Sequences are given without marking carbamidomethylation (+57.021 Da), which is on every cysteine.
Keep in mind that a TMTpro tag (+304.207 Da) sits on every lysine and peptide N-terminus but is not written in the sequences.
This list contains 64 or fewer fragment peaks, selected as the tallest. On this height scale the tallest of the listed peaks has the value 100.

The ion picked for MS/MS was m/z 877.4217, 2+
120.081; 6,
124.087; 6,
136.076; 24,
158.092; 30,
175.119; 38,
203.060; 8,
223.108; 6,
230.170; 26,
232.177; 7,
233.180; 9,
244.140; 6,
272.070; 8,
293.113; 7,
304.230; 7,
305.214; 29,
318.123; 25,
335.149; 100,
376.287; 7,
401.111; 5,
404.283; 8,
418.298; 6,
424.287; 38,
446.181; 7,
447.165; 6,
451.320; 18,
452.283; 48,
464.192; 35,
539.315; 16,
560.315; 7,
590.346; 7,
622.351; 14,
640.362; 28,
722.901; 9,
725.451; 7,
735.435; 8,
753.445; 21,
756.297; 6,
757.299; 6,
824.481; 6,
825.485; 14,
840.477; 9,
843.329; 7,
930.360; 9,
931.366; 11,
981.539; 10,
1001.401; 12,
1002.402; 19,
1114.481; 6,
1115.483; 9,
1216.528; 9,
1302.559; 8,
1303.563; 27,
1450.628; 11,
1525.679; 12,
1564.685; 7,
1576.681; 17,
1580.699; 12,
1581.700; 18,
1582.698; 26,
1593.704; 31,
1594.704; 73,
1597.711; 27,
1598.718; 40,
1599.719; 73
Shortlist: {"FSTIASSYEECR": "99%"}
Modified residues: only the fixed ones
Explained intensity: 47%
Fragment matches:
120.081; 6 = Imm-F,
124.087; 6 = n/a,
136.076; 24 = Imm-Y,
158.092; 30 = y1-NH3,
175.119; 38 = y1,
203.060; 8 = n/a,
223.108; 6 = n/a,
230.170; 26 = n/a,
232.177; 7 = n/a,
233.180; 9 = n/a,
244.140; 6 = n/a,
272.070; 8 = n/a,
293.113; 7 = YE internal,
304.230; 7 = n/a,
305.214; 29 = intact tag,
318.123; 25 = y2-NH3,
335.149; 100 = y2,
376.287; 7 = n/a,
401.111; 5 = n/a,
404.283; 8 = n/a,
418.298; 6 = n/a,
424.287; 38 = a1,
446.181; 7 = y3-H2O,
447.165; 6 = y3-NH3,
451.320; 18 = n/a,
452.283; 48 = b1,
464.192; 35 = y3,
539.315; 16 = b2,
560.315; 7 = n/a,
590.346; 7 = n/a,
622.351; 14 = b3-H2O,
640.362; 28 = b3,
722.901; 9 = n/a,
725.451; 7 = a4,
735.435; 8 = b4-H2O,
753.445; 21 = b4,
756.297; 6 = y5,
757.299; 6 = n/a,
824.481; 6 = b5,
825.485; 14 = n/a,
840.477; 9 = n/a,
843.329; 7 = y6,
930.360; 9 = y7,
931.366; 11 = n/a,
981.539; 10 = n/a,
1001.401; 12 = y8,
1002.402; 19 = n/a,
1114.481; 6 = y9,
1115.483; 9 = n/a,
1216.528; 9 = n/a,
1302.559; 8 = y11,
1303.563; 27 = n/a,
1450.628; 11 = n/a,
1525.679; 12 = n/a,
1564.685; 7 = n/a,
1576.681; 17 = n/a,
1580.699; 12 = n/a,
1581.700; 18 = n/a,
1582.698; 26 = n/a,
1593.704; 31 = n/a,
1594.704; 73 = n/a,
1597.711; 27 = n/a,
1598.718; 40 = n/a,
1599.719; 73 = n/a

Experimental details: The sample is from Rattus norvegicus. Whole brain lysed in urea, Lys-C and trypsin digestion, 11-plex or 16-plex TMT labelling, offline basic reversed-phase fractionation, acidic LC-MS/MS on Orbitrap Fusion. Conditions of this sample: material: whole brain. Cleavage enzyme: trypsin. The measurements used Orbitrap Fusion as the mass spectrometer and HCD for fragmentation.